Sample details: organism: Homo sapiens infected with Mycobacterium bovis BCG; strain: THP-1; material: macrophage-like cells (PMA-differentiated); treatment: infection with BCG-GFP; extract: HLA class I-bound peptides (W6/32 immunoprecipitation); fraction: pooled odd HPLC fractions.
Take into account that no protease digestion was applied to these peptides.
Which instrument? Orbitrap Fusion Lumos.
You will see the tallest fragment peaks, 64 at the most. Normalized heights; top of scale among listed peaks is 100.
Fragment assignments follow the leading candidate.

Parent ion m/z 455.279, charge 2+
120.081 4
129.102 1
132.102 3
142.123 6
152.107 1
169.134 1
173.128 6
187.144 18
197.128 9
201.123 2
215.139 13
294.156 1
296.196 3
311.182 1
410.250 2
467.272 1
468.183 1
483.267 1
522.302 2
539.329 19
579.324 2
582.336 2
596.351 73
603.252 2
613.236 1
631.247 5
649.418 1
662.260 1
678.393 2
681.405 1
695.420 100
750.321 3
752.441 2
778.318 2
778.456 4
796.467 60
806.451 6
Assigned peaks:
132.10,y1 +L
539.33,y5
596.35,y6 +G
695.42,y7 +V
796.47,y8 +T
215.14,b2 +IT
681.41,b7
778.46,b8 +P
522.30,y5-NH3
579.32,y6-NH3
678.39,y7-NH3
197.13,b2-H2O
296.20,b3-H2O
187.14,a2
173.13,internal TV-CO
201.12,internal TV
311.18,internal GPR
410.25,internal VGPR
Hits:
1) ITVGPRGPL: 50%
2) LTVGPRGPL: 50%